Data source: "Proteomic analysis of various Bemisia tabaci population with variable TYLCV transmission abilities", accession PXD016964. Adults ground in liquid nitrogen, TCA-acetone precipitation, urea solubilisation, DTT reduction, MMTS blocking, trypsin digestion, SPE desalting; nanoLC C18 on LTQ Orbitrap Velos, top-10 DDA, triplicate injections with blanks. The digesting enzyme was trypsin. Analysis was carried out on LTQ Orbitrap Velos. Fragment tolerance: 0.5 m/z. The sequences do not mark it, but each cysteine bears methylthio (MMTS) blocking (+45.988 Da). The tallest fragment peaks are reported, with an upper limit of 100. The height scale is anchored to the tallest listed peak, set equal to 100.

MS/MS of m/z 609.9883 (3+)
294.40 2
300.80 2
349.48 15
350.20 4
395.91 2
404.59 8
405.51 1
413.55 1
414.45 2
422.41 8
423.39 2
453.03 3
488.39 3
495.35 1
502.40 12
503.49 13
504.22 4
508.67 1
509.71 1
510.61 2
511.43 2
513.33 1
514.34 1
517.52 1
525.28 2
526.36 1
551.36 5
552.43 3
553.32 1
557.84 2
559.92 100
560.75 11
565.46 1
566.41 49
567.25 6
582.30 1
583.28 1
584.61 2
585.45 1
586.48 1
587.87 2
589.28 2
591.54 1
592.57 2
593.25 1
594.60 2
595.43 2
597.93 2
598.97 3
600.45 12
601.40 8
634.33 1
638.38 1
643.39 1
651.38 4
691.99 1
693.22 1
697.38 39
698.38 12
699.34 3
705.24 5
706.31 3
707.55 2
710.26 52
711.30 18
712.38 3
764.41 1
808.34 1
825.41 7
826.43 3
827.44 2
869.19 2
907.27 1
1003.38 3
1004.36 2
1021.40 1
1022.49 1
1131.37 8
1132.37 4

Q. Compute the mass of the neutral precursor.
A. In daltons, 1826.943, from (m/z − 1.00728) × 3.

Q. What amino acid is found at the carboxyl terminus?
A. R, that is, arginine.

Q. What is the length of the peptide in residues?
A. A total of 16 residues.

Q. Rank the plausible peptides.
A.
1) FHEPAQPPVQPPVQTR (very high)

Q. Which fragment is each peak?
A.
559.92  y10++
710.26  b6+
566.41  b10++
697.38  y6+
711.30  b6+ M+1
349.48  y6++
503.49  y4+
502.40  b9++ or y9-H2O++
600.45  y5+
698.38  y6+ M+1
1131.37  b10+
825.41  y7+
1132.37  b10+ M+1
1003.38  b9+
826.43  y7+ M+1
300.80  y5++
1004.36  b9+ M+1

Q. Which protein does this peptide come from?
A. Zasp-like motif domain-containing protein (BEMITA_LOCUS12184, A0A9P0AMC1), residues 130 to 145.

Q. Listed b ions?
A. b6, b9 and b10.

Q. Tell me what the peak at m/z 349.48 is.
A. Assignment for m/z 349.48: y6++, i.e. the last 6 residues (PPVQTR), charge 2+.

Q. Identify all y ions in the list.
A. y4, y5, y6, y7 and y10.